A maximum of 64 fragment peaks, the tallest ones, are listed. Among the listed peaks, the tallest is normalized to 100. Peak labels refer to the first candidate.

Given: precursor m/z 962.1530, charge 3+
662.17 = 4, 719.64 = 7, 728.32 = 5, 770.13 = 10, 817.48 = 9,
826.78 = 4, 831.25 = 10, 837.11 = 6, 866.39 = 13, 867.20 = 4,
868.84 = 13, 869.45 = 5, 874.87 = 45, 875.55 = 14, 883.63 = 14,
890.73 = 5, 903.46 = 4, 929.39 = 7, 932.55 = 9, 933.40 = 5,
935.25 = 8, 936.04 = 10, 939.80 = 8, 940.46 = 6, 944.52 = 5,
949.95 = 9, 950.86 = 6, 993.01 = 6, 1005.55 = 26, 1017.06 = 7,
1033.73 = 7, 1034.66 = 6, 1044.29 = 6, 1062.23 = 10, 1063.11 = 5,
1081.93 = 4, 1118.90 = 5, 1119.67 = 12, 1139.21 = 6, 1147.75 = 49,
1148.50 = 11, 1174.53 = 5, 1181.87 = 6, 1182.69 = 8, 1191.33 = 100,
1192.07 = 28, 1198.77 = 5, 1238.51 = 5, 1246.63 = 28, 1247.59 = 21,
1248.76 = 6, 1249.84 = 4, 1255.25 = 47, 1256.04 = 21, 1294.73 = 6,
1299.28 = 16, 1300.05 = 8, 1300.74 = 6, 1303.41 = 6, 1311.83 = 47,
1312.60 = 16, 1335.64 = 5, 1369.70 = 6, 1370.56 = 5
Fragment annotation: 817.48 (y7) | 932.55 (y8 +D) | 719.64 (y12^2+) | 770.13 (y13^2+ +T) | 883.63 (y15^2+ +NI) | 1005.55 (y17^2+ +ML) | 1062.23 (y18^2+ +L) | 1147.75 (y20^2+ +GN) | 1191.33 (y21^2+ +S) | 1255.25 (y22^2+ +Q) | 1311.83 (y23^2+ +L) | 875.55 (b8) | 1119.67 (b10 +ML) | 1192.07 (b21^2+) | 1369.70 (b24^2+ +ENL) | 933.40 (y8 isotope)
Candidate: VYLQSGNLMLNITDKDFDSNLENLK, near certain
PTMs: none; Chemical formula: C126H202N32O43S; Theoretical neutral mass: 2883.4324 Da; Matched intensity: 49%; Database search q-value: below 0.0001

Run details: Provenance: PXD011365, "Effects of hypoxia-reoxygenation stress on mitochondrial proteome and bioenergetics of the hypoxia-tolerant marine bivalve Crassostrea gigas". The sample was prepared from Magallana gigas. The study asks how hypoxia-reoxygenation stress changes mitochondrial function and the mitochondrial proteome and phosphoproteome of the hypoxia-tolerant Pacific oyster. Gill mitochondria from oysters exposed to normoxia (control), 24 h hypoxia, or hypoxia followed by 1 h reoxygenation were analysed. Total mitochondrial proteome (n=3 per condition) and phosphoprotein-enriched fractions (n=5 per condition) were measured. Conditions of this sample: material: gill mitochondria; extract: phosphoprotein-enriched mitochondrial proteins. Protein digestion was performed with trypsin. Expect fragment mass errors of up to 0.5 m/z.